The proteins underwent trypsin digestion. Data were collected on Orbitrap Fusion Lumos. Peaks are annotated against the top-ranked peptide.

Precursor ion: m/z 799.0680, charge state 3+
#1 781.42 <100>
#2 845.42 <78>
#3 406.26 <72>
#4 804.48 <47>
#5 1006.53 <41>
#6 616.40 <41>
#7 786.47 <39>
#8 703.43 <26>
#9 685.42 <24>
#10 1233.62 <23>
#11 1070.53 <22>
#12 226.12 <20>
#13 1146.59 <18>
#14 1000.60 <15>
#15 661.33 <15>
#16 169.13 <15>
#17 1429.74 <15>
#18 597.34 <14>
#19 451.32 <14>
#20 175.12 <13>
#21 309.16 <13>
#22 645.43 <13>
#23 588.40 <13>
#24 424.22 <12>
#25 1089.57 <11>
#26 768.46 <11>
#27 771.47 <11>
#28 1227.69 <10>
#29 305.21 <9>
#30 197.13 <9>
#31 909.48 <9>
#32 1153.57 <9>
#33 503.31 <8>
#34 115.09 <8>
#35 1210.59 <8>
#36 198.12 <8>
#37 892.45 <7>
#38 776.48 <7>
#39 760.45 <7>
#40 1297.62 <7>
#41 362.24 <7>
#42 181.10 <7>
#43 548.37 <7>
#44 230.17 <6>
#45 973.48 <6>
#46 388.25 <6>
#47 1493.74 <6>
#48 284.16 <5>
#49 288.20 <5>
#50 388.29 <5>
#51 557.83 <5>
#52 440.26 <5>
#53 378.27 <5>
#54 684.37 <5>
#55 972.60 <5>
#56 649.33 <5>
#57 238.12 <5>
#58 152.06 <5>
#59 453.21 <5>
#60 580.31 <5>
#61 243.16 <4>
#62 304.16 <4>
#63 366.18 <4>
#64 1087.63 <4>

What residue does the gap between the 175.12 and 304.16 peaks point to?
Measured gap 129.04 versus residue mass 129.04: a match to glutamate (E).

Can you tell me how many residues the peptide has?
The peptide has 19 residues.

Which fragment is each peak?
  175.12 y1
  304.16 y2
  661.33 y5
  845.42 y7
  973.48 y8
  1070.53 y9
  406.26 b1
  503.31 b2
  616.40 b3
  703.43 b4
  804.48 b5
  1000.60 b7
  1087.63 b8
  597.34 y5-CH4SO
  684.37 y6-CH4SO
  366.18 y6-NH3++
  781.42 y7-CH4SO
  909.48 y8-CH4SO
  1006.53 y9-CH4SO
  1153.57 y10-H3PO4
  1210.59 y11-H3PO4
  1297.62 y12-H3PO4
  1493.74 y14-H3PO4
  685.42 b4-H2O
  786.47 b5-H2O
  1227.69 b10-H3PO4
  378.27 a1
  588.40 a3
  776.48 a5
  972.60 a7
  169.13 int. PV-CO
  197.13 int. PV
  198.12 int. PQ-CO
  226.12 int. PQ
  284.16 int. PVS
  305.21 tag ion

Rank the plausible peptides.
[TMTpro]-TPISTPVSGT[Phospho]PQPSPM[Oxidation]IER
Estimated confidence: confident

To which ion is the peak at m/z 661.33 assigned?
The identity of the m/z 661.33 peak is y5: the last 5 residues (PMIER), charge 1+.

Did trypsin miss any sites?
No missed sites.